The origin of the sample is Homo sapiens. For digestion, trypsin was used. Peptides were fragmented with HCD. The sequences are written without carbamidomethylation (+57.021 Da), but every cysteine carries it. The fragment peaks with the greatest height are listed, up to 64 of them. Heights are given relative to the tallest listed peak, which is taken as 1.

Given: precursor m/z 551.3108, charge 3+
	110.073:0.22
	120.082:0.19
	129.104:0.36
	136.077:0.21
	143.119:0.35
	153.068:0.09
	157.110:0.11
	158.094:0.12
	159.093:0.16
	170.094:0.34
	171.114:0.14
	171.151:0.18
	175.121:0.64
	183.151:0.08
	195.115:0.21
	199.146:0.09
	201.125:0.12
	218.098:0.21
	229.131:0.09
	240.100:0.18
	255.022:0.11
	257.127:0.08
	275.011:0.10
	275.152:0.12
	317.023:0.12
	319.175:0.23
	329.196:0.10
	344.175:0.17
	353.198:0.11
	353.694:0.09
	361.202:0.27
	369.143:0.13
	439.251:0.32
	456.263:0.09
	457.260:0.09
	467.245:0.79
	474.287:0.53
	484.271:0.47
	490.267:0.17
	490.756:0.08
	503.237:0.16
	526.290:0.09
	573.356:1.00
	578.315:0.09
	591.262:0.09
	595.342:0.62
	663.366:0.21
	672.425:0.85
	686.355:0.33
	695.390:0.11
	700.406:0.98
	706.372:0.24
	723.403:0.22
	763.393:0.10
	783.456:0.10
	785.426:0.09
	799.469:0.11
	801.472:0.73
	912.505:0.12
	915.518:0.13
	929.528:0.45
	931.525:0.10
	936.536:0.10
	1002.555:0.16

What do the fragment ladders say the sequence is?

Precursor: m/z 551.3108; charge: 3+; neutral mass: 1650.911 Da.

y ions, from the C-terminus, starting at water plus a proton (19.018):
y1 175.121: +156.103 = R
y2 361.202: +186.081 = W
y3 474.287: +113.085 = L/I
y4 573.356: +99.069 = V
y5 672.425: +99.069 = V
y6 801.472: +129.047 = E
y7 929.528: +128.056 = Q
Gap between the last y ion and the whole peptide (MH+): 722.39 = a gap, left open

b ladder, starting at 1.007 for a proton, read from the N-terminus:
b ion 467.245: +466.238 = a gap, left open
b ion 595.342: +128.097 = K
b ion 723.403: +128.061 = Q

These singly charged ions give only part of the sequence: [466.238]KQQEVVLWR. Any L could be I.

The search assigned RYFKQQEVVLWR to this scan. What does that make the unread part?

RYF accounts for the 466.238 gap (calc. 466.233).
Whole peptide: calculated 1650.899 Da, measured 1650.911.

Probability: 0.99
Labelled peaks:
y4	573.36
y5	672.43
b3	467.25
y6	801.47
y1	175.12
b4	595.34
y3	474.29
y7	929.53
a3	439.25
y2	361.20
b5-NH3	706.37
b5	723.40
imm(Y)	136.08
imm(F)	120.08
internal VV-CO	171.15
y2-NH3	344.18
imm(W)	159.09
y1-NH3	158.09
y7-NH3	912.51
b5-H2O++	353.20
y1-H2O	157.11
y6-H2O	783.46
y3-NH3	457.26
internal VV	199.15
b5-NH3++	353.69
b4-NH3	578.32
y3-NH3++	229.13
y7-H2O++	456.26
b7++	490.76
internal QQ	257.13